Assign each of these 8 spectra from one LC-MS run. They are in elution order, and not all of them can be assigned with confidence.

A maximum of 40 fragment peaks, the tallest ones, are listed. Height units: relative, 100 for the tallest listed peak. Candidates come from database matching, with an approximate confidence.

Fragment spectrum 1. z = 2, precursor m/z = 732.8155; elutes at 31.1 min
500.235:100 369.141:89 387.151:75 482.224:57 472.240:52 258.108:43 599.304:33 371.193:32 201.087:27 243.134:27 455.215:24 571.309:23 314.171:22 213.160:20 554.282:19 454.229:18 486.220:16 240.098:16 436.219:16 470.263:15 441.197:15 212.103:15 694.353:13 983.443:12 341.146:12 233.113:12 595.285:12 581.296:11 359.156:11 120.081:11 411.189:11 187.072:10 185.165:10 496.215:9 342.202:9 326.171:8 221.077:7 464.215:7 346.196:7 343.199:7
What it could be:
#1 TEHQVVSSDFNSD (very likely, 90%)
Modifications: none
Protein: Glyceraldehyde-3-phosphate dehydrogenase (GAPDH, P04406)
Peak assignments:
y2	221.077
b4	496.215
b5	595.285
b6	694.353
b9	983.443
Imm-F	120.081

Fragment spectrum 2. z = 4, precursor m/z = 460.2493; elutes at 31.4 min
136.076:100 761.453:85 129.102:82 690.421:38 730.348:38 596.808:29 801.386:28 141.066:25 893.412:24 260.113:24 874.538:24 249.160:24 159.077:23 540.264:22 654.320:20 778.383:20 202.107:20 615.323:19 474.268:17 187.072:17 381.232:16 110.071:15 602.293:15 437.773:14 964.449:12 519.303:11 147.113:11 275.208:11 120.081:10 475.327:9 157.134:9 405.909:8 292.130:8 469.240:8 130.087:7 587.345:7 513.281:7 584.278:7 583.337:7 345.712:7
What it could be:
#1 ADSRATAGAYIASQTVKK (near certain, 99%)
Modifications: none
Protein: Proteasome subunit beta type-5 (PSMB5, P28074)
Peak assignments:
y1	147.113
y2	275.208
y4	475.327
y6	690.421
y6^2	345.712
y7	761.453
y7^2	381.232
y8	874.538
y8^2	437.773
y9^2	519.303
y11^2	583.337
b2	187.072
b6	602.293
b8	730.348
b9	801.386
b10	964.449
y1-H2O	129.102
y1-NH3	130.087
b6-H2O	584.278
a2	159.077
internal GAY	292.130
Imm-Y	136.076

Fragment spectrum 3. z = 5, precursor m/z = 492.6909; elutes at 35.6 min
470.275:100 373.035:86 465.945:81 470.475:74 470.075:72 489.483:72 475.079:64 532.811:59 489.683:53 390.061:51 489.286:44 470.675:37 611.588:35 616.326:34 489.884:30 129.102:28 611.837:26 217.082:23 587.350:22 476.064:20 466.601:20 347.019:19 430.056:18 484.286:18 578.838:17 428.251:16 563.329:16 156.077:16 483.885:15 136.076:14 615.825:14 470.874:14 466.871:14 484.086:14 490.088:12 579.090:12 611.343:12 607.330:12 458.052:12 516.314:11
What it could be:
#1 MKRRIHLELRNRTPAAVREL (toss-up, 60%)
Peak assignments:
y4	516.314
y5	587.350
y11^3	428.251
y12^3	465.945
b8^2	532.811
parent-NH3^5	489.286
parent-NH3^5+i	489.483
parent-NH3^5+2i	489.683
parent-NH3^5+3i	489.884

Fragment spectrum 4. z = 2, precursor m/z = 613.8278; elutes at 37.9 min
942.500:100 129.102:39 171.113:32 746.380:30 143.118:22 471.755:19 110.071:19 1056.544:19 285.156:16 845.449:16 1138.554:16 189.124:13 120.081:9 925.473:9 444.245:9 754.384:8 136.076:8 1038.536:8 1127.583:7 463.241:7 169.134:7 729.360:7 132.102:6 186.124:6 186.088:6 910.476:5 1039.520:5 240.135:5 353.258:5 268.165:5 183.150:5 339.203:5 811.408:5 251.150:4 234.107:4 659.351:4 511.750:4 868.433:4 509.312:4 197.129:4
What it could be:
#1 VANPVSRDAQGL (near certain, 99%)
Modifications: none
Protein: Major vault protein (MVP, Q14764)
Peak assignments:
y1	132.102
y2	189.124
y6	659.351
y7	746.380
y8	845.449
y9	942.500
y9^2	471.755
y10	1056.544
y11	1127.583
b2	171.113
b3	285.156
b9	910.476
b10	1038.536
y7-NH3	729.360
y9-NH3	925.473
y9-NH3^2	463.241
y10-NH3	1039.520
a2	143.118
internal PV-CO	169.134
internal AN	186.088
internal PV	197.129

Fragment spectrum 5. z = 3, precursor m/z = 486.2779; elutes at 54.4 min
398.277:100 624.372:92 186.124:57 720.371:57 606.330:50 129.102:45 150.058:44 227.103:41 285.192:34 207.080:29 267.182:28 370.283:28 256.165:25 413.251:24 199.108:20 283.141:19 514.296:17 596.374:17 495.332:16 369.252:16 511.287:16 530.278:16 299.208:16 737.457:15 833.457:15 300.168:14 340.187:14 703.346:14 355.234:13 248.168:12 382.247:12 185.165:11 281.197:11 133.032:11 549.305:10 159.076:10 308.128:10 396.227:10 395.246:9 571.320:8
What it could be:
#1 GKVIPELNGKLTGM (toss-up, 50%)
#2 GKVLPELNGKLTGM (toss-up, 50%)
Peak assignments, taking the likeliest candidate:
y1	150.058
y2	207.080
y3	308.128
y5	549.305
y6	606.330
y7	720.371
y8	833.457
y10^2	530.278
b2	186.124
b3	285.192
b4	398.277
b5	495.332
b5^2	248.168
b6	624.372
b7	737.457
y7-NH3	703.346
b3-H2O	267.182
a4	370.283
a6	596.374
internal TG	159.076
internal PE-CO	199.108
internal PE	227.103
internal GKL	299.208
internal NGK	300.168
internal IPE	340.187
internal LNGK	413.251

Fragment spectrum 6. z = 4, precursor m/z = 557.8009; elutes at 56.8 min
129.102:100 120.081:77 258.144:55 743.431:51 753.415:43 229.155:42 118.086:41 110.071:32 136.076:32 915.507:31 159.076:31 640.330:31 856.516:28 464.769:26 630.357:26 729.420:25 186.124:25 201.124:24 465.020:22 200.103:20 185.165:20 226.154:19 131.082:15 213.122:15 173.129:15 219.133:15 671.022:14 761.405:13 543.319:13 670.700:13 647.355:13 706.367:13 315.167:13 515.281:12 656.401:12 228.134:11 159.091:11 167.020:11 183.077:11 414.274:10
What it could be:
#1 KPGEEVIPKDENGKILFDTV (very likely, 90%)
Modifications: none
Peak assignments:
y1	118.086
y2	219.133
b2	226.154
b6	640.330
b7	753.415
b14^2	761.405
b18^3	670.700
y2-H2O	201.124
Imm-F	120.081
Apparently also in the isolation window: SAVISLEGKPL, charge 2, m/z 557.33; its peaks: b2 159.076, y2 229.155, b3 258.144, y4 414.274, y6 656.401, y7 743.431, y8 856.516

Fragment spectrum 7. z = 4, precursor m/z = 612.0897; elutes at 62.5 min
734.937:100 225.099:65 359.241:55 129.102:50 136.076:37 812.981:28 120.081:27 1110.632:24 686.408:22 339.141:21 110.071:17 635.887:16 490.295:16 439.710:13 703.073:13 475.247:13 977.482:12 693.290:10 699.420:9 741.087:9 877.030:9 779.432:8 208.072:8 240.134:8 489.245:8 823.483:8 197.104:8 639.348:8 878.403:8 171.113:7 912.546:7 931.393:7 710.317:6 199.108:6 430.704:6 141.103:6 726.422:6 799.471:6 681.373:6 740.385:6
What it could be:
#1 SHNPEQKGVPTGFILPIRDIRA (very likely, 90%)
Modifications: none
Protein: C-1-tetrahydrofolate synthase, cytoplasmic (MTHFD1, P11586)
Peak assignments:
y3	359.241
y11^2	635.887
y12^2	686.408
y13^2	734.937
y13^3	490.295
y15^2	812.981
y16^2	877.030
y19^3	703.073
y20^3	741.087
b2	225.099
b3	339.141
b6	693.290
b8^2	439.710
b9	977.482
b9^2	489.245
y6-NH3	726.422
y7-NH3	823.483
b8-H2O^2	430.704
a2	197.104
internal PT-CO	171.113
internal PT	199.108
internal PEQKGV	639.348
Imm-H	110.071
Imm-F	120.081

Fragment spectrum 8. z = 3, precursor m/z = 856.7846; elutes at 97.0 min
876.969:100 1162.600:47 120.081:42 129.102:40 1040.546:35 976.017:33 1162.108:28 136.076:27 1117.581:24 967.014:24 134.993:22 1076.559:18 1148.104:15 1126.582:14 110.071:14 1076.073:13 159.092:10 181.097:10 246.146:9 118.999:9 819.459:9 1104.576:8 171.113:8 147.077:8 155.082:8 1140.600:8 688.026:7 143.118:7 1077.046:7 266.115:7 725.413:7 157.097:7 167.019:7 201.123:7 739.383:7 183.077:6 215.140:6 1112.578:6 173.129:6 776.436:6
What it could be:
#1 (-17.03)-QLFEELRRLAPITSDPTEATAVGA (very likely, 90%)
Modifications: cyclisation to pyroglutamate on the N-terminus
Protein: Pyruvate kinase PKM (PKM, P14618)
Peak assignments:
y2	147.077
y3	246.146
b12^2	725.413
b14^2	819.459
b15^2	876.969
b17^2	976.017
b18^2	1040.546
b19^2	1076.073
b20^2	1126.582
b21^2	1162.108
b17-H2O^2	967.014
b20-H2O^2	1117.581
internal VG-CO	129.102
internal AV-CO	143.118
internal VG	157.097
internal AV	171.113
internal IT	215.140
Imm-F	120.081
b21^2+i	1162.600

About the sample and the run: Species in the dataset: Escherichia coli and Homo sapiens. The sample: strain: A549; material: cells. The peptides went into the measurement without being digested by a protease. How were the spectra acquired? On Orbitrap Exploris 480, using HCD.